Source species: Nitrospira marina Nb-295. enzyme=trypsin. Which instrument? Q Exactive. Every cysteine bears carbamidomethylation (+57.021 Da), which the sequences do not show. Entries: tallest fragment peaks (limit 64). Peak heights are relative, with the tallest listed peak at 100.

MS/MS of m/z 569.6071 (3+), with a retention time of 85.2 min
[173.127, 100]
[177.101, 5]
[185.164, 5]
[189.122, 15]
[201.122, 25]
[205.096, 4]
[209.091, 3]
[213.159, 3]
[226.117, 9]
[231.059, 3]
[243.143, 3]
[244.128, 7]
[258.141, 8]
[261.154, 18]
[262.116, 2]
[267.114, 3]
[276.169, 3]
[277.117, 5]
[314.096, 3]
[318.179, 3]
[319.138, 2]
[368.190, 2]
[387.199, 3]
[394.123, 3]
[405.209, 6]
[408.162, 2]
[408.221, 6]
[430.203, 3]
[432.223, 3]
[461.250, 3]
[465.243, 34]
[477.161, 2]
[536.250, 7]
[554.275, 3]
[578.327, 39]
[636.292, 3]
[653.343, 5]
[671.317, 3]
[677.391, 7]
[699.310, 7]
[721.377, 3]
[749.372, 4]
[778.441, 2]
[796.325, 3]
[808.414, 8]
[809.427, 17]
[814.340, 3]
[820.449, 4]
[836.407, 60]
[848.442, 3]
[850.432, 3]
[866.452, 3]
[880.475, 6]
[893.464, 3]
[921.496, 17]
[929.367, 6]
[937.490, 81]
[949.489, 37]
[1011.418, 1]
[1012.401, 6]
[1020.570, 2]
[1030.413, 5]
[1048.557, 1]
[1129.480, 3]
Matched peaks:
261.154 → y2
408.221 → y3
465.243 → y4
578.327 → y5
677.391 → y6
778.441 → y7
893.464 → y8
276.169 → b2
405.209 → b3
536.250 → b4
699.310 → b5
814.340 → b6
929.367 → b7
1030.413 → b8
1129.480 → b9
243.143 → y2-H2O
244.128 → y2-NH3
387.199 → b3-H2O
796.325 → b6-H2O
1012.401 → b8-H2O
671.317 → a5
318.179 → internal LGF
319.138 → internal GFN
394.123 → internal YN(+0.98)D
432.223 → internal LGFN
Possible peptides: {"KFEMYN(+0.98)DTVLGFNK": "very high"}
Elemental formula: C78H115N17O24S
Precursor error: -1.6 ppm
Cleavages seen: 11 of 13
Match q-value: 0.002
Protein: Nitrite oxidoreductase beta subunit (nxrB, U6BKS5)
Residues: 378-391
Observed mass: 1705.799 Da